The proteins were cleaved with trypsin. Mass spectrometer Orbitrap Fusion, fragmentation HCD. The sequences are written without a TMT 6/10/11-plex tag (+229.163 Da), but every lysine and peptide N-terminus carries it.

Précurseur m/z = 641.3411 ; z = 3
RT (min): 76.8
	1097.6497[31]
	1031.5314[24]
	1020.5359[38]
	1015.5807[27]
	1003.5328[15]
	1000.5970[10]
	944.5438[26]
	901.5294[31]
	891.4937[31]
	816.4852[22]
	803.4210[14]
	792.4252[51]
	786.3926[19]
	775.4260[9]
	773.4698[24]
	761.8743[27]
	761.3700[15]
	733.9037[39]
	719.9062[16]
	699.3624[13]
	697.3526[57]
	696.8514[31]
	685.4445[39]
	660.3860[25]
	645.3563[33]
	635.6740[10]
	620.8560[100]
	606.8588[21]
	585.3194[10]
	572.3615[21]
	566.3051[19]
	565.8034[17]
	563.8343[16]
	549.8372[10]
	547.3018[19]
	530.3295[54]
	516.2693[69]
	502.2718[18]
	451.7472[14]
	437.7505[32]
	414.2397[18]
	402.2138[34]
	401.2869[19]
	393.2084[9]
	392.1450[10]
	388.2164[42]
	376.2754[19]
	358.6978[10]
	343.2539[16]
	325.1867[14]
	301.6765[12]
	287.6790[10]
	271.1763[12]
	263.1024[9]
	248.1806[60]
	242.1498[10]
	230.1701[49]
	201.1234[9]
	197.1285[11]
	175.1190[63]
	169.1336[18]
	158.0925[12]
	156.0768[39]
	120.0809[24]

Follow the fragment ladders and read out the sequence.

The precursor ion at m/z 641.3411 carries charge 3+, so its neutral mass is 1921.001 Da.

Starting from water plus a proton (19.018), the y series reads from the C-terminus:
y1 175.1190: +156.1012 = R
y3 401.2869: +226.1679 = a mass that would fit L/I + L/I
y4 530.3295: +129.0426 = E
y5 645.3563: +115.0268 = D
y6 792.4252: +147.0689 = F
y7 891.4937: +99.0685 = V
y8 1020.5359: +129.0422 = E
Last y -> MH+ (whole peptide): 901.47 = an unread stretch

For the b series, read from the N-terminus and start from a proton (1.007):
b? 803.4210: +802.4137 = an unread stretch
b? 1031.5314: +228.1104 = a gap that could be D + L/I, or E + V, or M + P

Joining the ladders at b 803.4210 and y 1020.5359: 99.06 = V

The steps fix [802.4137]VEVFDE[226.1679]R, where a mass stands for residues that they leave open.

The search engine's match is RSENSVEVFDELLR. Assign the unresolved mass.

802.4137 Da is [+229.1629]-RSENS, whose residues add up to 802.414.
226.1679 Da is LL, whose residues add up to 226.168.
Total: 1921.011 Da calculated, 1921.001 Da from the precursor.

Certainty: 90%
Interpreted peaks: 120.08 = Imm-F | 158.09 = y(1)-17 | 175.12 = y(1) | 230.17 = intact tag | 271.18 = y(2)-17 | 301.68 = b(3)^2+ | 358.70 = b(4)^2+ | 392.15 = internal-FDE | 393.21 = b(5)-18^2+ | 401.29 = y(3) | 402.21 = b(5)^2+ | 451.75 = b(6)^2+ | 516.27 = b(7)^2+ | 530.33 = y(4) | 565.80 = b(8)^2+ | 566.31 = b(8)^2+ isotope | 585.32 = b(3)-17 | 635.67 = prec-17^3+ | 645.36 = y(5) | 696.85 = b(10)^2+ | 699.36 = b(4)-17 | 761.37 = b(11)^2+ | 761.87 = b(11)^2+ isotope | 775.43 = a(5) | 786.39 = b(5)-17 | 792.43 = y(6) | 803.42 = b(5) | 891.49 = y(7) | 1003.53 = a(7) | 1020.54 = y(8) | 1031.53 = b(7)